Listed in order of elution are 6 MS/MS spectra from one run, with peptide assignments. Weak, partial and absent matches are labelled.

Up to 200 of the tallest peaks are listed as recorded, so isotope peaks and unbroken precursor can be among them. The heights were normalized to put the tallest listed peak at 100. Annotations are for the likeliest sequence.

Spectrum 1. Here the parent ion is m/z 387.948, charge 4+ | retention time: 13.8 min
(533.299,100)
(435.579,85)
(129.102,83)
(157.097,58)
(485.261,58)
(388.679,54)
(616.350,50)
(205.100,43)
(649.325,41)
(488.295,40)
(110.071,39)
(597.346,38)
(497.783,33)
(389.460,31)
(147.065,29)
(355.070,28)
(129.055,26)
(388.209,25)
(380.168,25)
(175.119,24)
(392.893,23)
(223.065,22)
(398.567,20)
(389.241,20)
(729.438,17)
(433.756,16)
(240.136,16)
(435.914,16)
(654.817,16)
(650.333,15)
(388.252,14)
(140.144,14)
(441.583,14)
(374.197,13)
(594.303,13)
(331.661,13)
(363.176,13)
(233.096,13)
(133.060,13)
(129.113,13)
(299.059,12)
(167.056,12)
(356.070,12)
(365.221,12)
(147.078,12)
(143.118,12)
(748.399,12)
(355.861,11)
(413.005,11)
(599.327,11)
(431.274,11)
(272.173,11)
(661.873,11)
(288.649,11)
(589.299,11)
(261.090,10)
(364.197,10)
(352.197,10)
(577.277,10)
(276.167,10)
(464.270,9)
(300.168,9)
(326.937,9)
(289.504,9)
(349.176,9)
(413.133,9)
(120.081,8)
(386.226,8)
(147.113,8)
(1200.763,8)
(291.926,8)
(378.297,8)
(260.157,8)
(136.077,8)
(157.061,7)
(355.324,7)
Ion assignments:
mz,ion
120.081,F immonium
129.113,R immonium
175.119,y1
205.100,b2
272.173,y2
300.168,b3-H2O
365.221,y6++
599.327,y5-NH3
616.350,y5
729.438,y6
Suggested sequence: GFLEEEDLKCLPR
Confidence: 80%
Other contenders: none found

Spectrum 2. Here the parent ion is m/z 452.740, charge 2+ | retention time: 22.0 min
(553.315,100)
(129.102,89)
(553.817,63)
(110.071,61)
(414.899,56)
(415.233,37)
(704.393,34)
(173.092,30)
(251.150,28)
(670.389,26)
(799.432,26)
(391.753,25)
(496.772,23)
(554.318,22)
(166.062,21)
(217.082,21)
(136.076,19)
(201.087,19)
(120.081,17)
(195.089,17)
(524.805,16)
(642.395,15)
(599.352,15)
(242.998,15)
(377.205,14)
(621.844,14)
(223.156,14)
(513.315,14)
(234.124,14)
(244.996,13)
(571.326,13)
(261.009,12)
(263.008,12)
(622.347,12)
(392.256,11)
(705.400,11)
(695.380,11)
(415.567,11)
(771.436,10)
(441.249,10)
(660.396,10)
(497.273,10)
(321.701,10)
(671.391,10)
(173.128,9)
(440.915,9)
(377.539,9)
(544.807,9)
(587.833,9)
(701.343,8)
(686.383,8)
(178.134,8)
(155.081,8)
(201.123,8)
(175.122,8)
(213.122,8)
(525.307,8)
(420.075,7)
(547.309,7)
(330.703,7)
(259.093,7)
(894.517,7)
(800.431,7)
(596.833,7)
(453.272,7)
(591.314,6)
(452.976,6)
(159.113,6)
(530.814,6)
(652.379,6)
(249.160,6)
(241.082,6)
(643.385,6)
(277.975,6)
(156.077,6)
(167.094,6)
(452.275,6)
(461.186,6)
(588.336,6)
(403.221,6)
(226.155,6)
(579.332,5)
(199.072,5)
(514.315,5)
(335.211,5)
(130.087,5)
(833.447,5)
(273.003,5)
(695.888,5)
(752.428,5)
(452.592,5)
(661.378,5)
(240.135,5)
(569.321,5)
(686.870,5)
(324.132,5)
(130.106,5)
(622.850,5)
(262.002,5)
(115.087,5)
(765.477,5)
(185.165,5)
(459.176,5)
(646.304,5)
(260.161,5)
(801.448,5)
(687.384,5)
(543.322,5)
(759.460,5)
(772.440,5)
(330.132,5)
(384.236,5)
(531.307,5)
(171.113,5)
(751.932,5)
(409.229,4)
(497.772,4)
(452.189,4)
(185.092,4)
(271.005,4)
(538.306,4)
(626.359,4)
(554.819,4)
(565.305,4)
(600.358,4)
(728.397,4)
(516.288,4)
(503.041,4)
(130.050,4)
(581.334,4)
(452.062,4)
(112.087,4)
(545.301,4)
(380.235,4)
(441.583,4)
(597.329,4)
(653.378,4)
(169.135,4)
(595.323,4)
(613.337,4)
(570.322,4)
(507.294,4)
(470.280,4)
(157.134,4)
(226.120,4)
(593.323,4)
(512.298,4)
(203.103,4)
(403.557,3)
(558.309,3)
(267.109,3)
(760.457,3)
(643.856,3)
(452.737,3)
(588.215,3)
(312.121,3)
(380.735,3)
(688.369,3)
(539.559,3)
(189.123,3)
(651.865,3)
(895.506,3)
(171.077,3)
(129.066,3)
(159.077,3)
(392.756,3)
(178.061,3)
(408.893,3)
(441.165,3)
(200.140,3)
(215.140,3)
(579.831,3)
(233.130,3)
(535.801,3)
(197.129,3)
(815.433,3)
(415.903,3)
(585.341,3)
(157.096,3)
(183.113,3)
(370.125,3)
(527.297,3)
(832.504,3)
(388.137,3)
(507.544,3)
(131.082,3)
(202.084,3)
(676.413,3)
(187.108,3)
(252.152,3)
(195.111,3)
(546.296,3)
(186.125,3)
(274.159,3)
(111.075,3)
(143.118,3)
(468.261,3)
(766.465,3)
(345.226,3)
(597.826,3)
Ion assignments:
mz,ion
112.087,R-NH3 immonium
173.092,a2
201.087,b2
217.082,y2-H2O
452.737,p++
543.322,a5
553.315,b5-H2O
554.318,b5-H2O iso1
571.326,b5
591.314,y5
642.395,a6
652.379,b6-H2O
653.378,b6-H2O iso1
670.389,b6
671.391,b6 iso1
686.383,y6-H2O
687.384,y6-H2O iso1
704.393,y6
705.400,y6 iso1
771.436,a7
772.440,a7 iso1
799.432,b7
800.431,b7 iso1
815.433,y7-H2O
833.447,y7
Suggested sequence: AELRTVES
Confidence: 98%
Other contenders: none found
Protein match: Proteasome activator complex subunit 3 (PSME3, P61289)

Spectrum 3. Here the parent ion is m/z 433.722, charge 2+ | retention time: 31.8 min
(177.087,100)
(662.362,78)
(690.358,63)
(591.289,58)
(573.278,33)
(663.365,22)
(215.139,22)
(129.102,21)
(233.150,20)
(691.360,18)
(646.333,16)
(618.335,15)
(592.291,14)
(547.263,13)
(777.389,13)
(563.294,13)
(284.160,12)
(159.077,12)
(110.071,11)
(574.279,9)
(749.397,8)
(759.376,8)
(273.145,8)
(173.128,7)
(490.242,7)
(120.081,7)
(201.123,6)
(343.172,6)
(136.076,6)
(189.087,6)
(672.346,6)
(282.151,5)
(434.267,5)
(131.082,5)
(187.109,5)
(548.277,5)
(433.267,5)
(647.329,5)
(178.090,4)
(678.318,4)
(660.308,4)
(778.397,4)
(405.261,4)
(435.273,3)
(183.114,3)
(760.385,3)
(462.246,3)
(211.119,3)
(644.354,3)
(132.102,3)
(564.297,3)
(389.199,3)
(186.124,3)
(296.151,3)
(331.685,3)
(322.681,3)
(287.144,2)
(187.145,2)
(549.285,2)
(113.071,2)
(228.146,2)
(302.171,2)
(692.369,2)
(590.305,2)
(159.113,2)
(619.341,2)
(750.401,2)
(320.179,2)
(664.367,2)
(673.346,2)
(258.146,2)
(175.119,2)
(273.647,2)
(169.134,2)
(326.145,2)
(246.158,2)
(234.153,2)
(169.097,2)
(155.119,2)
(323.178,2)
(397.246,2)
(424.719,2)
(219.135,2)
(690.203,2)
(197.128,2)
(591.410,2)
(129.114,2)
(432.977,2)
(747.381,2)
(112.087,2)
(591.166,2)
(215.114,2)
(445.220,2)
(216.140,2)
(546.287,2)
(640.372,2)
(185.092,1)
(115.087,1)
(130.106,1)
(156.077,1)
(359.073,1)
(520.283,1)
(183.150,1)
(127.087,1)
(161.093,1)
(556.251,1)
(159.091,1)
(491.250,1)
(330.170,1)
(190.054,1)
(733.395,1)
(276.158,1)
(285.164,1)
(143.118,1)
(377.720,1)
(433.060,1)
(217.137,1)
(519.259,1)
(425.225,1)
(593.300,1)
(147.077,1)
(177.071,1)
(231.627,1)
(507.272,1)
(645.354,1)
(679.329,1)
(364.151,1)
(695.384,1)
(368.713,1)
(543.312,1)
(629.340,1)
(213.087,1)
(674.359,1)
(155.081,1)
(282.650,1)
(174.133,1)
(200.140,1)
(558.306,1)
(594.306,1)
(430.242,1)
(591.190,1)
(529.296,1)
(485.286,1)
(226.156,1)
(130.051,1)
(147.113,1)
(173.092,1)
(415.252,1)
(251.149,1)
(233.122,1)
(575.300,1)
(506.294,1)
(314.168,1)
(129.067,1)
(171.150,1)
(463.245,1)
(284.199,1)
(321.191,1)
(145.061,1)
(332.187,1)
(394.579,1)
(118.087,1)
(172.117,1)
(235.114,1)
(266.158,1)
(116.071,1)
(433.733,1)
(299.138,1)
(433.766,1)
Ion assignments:
mz,ion
112.087,R-NH3 immonium
120.081,F immonium
129.114,R immonium
159.077,y2-H2O
159.113,VS-CO internal
169.097,VS-H2O internal
173.128,TV-CO internal
174.133,TV-CO internal iso1
177.087,y2
178.090,y2 iso1
183.114,TV-H2O internal
187.109,VS internal
201.123,TV internal
211.119,b2-NH3
228.146,b2
258.146,y3-H2O
276.158,y3
287.144,b5-H2O++
296.151,b5++
326.145,b3-NH3
343.172,b3
364.151,DFT internal
389.199,b7++
424.719,p-H2O++
425.225,p-H2O++ iso1
462.246,a4
463.245,a4 iso1
490.242,b4
491.250,b4 iso1
563.294,a5
564.297,a5 iso1
573.278,b5-H2O
574.279,b5-H2O iso1
591.289,b5
592.291,b5 iso1
593.300,b5 iso2
662.362,a6
663.365,a6 iso1
664.367,a6 iso2
672.346,b6-H2O
673.346,b6-H2O iso1
690.358,b6
691.360,b6 iso1
692.369,b6 iso2
749.397,a7
750.401,a7 iso1
759.376,b7-H2O
760.385,b7-H2O iso1
777.389,b7
778.397,b7 iso1
Suggested sequence: ARDFTVSA
Confidence: 90%
Other contenders: none found

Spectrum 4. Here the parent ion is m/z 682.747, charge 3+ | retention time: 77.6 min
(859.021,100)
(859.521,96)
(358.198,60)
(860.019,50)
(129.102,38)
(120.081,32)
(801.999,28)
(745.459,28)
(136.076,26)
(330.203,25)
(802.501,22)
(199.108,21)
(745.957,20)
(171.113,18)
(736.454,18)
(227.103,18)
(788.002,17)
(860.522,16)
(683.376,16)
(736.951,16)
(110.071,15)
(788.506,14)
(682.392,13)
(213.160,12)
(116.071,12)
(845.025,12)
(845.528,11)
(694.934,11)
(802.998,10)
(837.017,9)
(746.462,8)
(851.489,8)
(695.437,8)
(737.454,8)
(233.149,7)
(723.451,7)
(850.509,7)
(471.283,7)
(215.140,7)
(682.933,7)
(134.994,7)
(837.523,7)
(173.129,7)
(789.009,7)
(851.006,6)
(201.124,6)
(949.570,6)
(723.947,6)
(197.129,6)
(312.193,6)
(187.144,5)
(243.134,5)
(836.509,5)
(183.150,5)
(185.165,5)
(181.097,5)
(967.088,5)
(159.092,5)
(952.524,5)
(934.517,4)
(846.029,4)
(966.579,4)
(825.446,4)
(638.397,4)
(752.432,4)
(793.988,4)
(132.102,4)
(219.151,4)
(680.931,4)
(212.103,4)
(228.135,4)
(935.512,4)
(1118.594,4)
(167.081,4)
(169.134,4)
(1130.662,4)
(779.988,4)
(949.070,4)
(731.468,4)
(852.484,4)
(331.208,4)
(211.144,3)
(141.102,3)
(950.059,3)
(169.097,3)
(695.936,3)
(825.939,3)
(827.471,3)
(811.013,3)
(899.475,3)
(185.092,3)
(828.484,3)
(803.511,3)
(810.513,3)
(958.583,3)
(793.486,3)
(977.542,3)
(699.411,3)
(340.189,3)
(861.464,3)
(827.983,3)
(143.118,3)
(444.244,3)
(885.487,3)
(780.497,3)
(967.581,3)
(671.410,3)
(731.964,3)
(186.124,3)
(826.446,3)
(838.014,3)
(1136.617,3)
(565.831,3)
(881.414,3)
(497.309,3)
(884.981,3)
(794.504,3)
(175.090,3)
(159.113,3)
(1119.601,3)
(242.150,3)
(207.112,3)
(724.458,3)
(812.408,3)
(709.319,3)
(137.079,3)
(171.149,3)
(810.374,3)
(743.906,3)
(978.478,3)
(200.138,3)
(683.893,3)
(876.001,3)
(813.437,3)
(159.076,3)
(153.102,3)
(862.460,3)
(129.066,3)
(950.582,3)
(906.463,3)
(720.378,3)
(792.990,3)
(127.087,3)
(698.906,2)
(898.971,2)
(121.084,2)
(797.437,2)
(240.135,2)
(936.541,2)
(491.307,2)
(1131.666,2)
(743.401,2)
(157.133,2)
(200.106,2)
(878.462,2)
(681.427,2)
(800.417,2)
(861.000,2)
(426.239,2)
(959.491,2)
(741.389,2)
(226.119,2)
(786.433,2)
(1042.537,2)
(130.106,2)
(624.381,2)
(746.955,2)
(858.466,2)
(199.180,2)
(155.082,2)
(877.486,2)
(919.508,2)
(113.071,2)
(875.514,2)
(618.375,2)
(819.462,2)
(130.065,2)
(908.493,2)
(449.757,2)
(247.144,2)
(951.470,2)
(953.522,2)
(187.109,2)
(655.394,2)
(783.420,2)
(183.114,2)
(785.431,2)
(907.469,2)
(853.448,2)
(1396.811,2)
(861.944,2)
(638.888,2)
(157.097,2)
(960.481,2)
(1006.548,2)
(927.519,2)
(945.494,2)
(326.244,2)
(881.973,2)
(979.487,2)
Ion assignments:
mz,ion
132.102,y1
215.140,y2-H2O
233.149,y2
312.193,y3-H2O
330.203,y3
331.208,y3 iso1
426.239,y4-H2O
444.244,y4
638.397,b11++
694.934,b12++
695.437,b12++ iso1
695.936,b12++ iso2
736.454,b13-H2O++
736.951,b13-H2O++ iso1
737.454,b13-H2O++ iso2
745.459,b13++
745.957,b13++ iso1
746.462,b13++ iso2
792.990,b14-H2O++
793.486,b14-NH3++
793.988,b14-NH3++ iso1
801.999,b14++
802.501,b14++ iso1
802.998,b14++ iso2
836.509,y15-NH3++
837.017,y15-NH3++ iso1
837.523,y15-NH3++ iso2
845.025,y15++
845.528,y15++ iso1
846.029,y15++ iso2
850.509,b15-NH3++
851.006,b15-NH3++ iso1
859.021,b15++
859.521,b15++ iso1
860.019,b15++ iso2
860.522,b15++ iso3
949.070,b17-H2O++
949.570,b17-NH3++
Suggested sequence: (+42.01)-MLARRKPVLPALTINPTI
Confidence: 90%
Other contenders: none found
Protein match: Dual specificity mitogen-activated protein kinase kinase 2 (MAP2K2, P36507)

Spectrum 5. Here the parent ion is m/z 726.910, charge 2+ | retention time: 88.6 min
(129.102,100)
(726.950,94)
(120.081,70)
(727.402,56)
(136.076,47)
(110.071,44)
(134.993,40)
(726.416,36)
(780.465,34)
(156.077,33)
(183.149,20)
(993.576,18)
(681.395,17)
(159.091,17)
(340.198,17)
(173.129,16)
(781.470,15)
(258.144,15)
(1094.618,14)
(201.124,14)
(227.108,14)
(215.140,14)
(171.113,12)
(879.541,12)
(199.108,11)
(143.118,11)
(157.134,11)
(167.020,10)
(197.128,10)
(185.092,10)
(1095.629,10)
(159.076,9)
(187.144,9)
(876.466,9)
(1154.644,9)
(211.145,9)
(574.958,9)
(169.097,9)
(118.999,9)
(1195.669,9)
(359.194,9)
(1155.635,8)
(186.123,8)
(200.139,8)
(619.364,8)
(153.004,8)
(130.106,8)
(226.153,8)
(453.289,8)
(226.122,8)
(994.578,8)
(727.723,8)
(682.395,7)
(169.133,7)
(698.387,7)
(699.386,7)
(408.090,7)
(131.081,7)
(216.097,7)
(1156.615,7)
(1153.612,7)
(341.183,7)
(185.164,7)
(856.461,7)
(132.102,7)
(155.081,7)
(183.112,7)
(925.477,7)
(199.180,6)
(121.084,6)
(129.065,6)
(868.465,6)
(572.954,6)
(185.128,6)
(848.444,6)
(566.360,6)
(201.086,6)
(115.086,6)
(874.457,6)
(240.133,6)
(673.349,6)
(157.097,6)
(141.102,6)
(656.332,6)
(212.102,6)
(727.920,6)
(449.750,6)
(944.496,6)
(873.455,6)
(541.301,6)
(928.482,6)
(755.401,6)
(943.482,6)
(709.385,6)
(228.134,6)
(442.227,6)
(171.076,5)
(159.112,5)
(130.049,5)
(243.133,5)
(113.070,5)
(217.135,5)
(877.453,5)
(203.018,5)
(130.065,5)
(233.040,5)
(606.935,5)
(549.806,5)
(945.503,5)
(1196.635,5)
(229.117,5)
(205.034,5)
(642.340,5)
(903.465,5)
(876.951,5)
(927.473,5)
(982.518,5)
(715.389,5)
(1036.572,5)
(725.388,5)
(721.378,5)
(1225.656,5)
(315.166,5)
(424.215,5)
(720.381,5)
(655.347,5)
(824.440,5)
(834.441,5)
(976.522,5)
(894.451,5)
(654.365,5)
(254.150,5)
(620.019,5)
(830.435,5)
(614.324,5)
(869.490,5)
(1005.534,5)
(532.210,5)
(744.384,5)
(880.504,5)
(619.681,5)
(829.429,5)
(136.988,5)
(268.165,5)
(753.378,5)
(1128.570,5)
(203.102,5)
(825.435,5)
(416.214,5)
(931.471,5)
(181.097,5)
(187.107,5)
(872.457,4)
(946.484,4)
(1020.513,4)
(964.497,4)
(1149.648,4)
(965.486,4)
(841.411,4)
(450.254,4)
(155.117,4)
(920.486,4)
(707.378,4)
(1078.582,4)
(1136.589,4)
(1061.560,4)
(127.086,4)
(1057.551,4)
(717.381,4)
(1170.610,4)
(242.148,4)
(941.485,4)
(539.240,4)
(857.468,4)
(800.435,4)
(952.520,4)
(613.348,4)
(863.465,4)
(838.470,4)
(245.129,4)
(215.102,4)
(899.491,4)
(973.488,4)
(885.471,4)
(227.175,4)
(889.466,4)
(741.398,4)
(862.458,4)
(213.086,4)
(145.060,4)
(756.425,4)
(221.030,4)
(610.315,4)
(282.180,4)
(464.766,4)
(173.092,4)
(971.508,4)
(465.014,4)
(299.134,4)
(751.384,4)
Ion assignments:
mz,ion
110.071,H immonium
145.060,b2
156.077,y1
240.133,b3-H2O
258.144,b3
315.166,TNV internal
340.198,y3
341.183,b4-H2O
359.194,b4
416.214,TTNV internal
442.227,b5-H2O
453.289,y4
566.360,y5
655.347,b7-H2O
656.332,b7-NH3
673.349,b7
681.395,y6
682.395,y6 iso1
755.401,b8-NH3
780.465,y7
781.470,y7 iso1
879.541,y8
982.518,b10-H2O
993.576,y9
994.578,y9 iso1
1094.618,y10
1095.629,y10 iso1
1195.669,y11
Suggested sequence: SGLTTNVVDIILAH
Confidence: 90%
Other contenders: none found
Protein match: Protein NDRG3 (NDRG3, Q9UGV2)

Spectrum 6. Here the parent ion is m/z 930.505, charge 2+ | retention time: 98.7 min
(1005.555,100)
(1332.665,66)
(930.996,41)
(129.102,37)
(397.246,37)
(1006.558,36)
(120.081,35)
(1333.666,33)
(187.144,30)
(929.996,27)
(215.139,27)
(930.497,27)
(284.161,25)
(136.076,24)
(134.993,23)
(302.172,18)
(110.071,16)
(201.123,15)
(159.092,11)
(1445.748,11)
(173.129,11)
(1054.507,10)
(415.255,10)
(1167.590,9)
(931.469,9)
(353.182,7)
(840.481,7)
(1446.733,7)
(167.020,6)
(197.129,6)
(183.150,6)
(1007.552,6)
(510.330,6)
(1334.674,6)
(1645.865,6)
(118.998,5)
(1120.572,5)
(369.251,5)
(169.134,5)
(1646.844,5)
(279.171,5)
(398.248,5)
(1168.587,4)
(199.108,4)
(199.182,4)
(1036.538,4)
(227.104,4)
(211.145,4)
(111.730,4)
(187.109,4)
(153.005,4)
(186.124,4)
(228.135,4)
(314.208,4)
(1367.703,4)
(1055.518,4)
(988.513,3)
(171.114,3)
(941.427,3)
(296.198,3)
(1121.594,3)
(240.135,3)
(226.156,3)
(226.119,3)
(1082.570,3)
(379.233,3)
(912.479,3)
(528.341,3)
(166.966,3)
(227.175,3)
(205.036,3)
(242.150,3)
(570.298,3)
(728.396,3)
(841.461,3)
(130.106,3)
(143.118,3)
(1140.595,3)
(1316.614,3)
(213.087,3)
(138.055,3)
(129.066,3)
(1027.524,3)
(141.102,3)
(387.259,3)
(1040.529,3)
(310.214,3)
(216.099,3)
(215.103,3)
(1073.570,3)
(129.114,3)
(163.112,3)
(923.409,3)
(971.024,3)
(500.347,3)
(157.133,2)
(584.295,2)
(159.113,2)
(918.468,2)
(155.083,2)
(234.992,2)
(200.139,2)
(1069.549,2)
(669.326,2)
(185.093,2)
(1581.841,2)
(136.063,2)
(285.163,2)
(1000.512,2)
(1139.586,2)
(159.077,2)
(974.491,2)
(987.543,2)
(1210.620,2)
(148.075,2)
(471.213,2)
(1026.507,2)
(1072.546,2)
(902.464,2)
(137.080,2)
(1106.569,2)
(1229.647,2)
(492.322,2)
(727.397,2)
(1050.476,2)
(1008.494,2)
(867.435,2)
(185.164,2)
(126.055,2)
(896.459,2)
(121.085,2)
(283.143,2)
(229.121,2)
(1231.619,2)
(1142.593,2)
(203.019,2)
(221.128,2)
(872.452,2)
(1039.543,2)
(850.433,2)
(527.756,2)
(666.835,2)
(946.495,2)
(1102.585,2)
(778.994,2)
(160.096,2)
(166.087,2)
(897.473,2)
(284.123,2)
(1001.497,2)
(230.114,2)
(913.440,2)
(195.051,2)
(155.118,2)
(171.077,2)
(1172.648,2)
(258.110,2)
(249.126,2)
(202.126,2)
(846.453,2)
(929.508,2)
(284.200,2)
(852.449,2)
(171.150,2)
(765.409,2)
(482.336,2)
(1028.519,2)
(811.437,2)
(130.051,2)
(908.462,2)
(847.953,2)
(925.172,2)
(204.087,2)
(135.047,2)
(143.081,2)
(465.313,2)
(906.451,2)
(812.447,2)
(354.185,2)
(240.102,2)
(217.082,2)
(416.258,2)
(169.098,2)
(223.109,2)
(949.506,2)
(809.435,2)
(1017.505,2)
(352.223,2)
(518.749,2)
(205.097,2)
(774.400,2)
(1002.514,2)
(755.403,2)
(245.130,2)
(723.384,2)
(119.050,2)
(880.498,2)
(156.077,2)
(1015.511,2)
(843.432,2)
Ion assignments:
mz,ion
120.081,F immonium
121.085,F immonium iso1
129.114,R immonium
148.075,y1-H2O
166.087,y1
173.129,IS-CO internal
183.150,LP-CO internal
185.093,PD-CO internal
187.144,a2
197.129,b2-H2O
199.182,IL-CO internal
201.123,IS internal
202.126,IS internal iso1
211.145,LP internal
213.087,PD internal
215.139,b2
227.175,IL internal
279.171,y2
284.161,b3-H2O
285.163,b3-H2O iso1
296.198,ISI-H2O internal
302.172,b3
314.208,ISI internal
387.259,a4
397.246,b4-H2O
398.248,b4-H2O iso1
415.255,b4
416.258,b4 iso1
500.347,a5
510.330,b5-H2O
528.341,b5
666.835,y11++
723.384,y12++
727.397,PRQMTL internal
930.497,p++
930.996,p++ iso1
987.543,y8-H2O
1005.555,y8
1006.558,y8 iso1
1332.665,y11
1333.666,y11 iso1
1334.674,y11 iso2
1367.703,b12
1445.748,y12
1581.841,b14
1645.865,y14
Suggested sequence: TISILPDDPRQMTLLF
Confidence: 90%
Other contenders: none found
Protein match: Protein Churchill (CHURC1, Q8WUH1)

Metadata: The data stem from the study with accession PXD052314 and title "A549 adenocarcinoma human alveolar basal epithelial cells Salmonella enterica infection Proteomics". Organisms in this study: Escherichia coli and Homo sapiens. Sample conditions: strain: A549; material: cells. No digest: the peptides were measured without adding a protease. Spectra from Orbitrap Exploris 480, fragmentation method HCD.